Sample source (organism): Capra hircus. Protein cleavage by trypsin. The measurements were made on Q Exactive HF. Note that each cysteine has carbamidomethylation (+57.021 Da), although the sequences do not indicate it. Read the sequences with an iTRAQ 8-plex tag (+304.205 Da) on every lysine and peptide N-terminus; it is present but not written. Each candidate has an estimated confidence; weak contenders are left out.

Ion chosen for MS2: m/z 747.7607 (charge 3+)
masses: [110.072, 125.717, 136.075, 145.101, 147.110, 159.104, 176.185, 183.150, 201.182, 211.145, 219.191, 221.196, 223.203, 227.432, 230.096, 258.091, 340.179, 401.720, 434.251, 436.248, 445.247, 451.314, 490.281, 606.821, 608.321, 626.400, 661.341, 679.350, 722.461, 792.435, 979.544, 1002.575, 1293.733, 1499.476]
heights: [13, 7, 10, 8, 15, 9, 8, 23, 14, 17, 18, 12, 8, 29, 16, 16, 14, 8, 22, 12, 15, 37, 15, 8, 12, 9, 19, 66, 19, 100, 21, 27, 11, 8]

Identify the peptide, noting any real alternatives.
ESSALPLLFPCGTLK, 0.99

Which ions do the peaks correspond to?
434.251 → b1
451.314 → y1
490.281 → y6 2+
608.321 → b3
661.341 → b4-H2O
679.350 → b4
722.461 → y4
792.435 → b5
979.544 → y6
1002.575 → b7